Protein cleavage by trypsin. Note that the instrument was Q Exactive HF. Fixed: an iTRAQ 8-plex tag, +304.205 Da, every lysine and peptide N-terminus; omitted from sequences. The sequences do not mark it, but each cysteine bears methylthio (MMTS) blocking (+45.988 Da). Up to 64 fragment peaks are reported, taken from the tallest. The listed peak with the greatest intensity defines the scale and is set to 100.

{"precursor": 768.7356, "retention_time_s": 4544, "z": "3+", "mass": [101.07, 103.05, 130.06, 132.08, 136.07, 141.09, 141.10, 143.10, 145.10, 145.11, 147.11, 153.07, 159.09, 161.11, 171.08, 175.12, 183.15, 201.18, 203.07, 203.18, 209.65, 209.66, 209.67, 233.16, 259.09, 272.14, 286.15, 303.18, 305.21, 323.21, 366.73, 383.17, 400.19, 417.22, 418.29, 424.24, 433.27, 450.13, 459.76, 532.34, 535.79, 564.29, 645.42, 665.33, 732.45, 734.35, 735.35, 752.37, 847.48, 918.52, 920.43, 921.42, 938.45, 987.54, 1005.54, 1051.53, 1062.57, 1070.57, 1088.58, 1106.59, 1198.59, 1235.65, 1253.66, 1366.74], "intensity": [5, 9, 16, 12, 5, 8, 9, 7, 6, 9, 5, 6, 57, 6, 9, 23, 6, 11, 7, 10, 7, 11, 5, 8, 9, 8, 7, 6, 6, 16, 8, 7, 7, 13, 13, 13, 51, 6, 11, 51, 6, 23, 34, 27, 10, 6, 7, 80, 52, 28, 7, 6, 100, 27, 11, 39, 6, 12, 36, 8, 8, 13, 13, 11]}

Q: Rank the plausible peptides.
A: QVLSDASTFIWSTFNQR
Estimated probability: 99%
Not ruled out: none close

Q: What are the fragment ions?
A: 101.07: imm Q, 159.09: imm W, 175.12: y1, 203.07: int(SD), 286.15: y2-NH3, 303.18: y2, 400.19: y3-NH3, 417.22: y3, 433.27: b1, 532.34: b2, 564.29: y4, 645.42: b3, 665.33: y5, 732.45: b4, 734.35: y6-H2O, 735.35: y6-NH3, 752.37: y6, 847.48: b5, 918.52: b6, 920.43: y7-H2O, 921.42: y7-NH3, 938.45: y7, 987.54: b7-H2O, 1005.54: b7, 1051.53: y8, 1088.58: b8-H2O, 1106.59: b8, 1198.59: y9, 1235.65: b9-H2O, 1253.66: b9, 1366.74: b10

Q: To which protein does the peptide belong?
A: Secretory protein (A0A3B6NKN6), residues 48 to 64; number of other genes with the same peptide: 2.